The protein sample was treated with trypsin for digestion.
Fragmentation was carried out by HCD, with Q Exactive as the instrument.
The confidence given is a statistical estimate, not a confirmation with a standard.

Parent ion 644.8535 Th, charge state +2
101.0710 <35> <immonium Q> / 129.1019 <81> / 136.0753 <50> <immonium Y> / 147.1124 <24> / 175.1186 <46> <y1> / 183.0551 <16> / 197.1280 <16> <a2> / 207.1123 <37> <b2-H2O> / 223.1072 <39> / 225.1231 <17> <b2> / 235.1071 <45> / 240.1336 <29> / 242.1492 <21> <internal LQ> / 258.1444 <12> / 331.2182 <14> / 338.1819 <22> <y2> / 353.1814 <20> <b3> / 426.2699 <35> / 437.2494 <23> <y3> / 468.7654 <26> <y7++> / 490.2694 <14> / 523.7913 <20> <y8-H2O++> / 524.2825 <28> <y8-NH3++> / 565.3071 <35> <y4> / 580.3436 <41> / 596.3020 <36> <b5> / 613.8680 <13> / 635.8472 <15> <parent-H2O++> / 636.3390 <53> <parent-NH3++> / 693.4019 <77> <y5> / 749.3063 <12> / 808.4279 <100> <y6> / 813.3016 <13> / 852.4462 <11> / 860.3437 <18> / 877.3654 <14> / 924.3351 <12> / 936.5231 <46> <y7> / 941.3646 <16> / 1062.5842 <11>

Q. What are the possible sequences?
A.
1) (pyro)-QLQKDKQVYR	very high

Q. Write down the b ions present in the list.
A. b2, b3 and b5.

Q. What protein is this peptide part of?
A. Guanine nucleotide-binding protein G(s) subunit alpha isoforms short (GNAS, P63092), residues 29 to 38.

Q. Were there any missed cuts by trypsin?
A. 2 altogether: after K4 and K6.

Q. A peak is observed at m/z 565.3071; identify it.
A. Assignment for m/z 565.3071: y4, i.e. the last 4 residues (QVYR), charge 1+.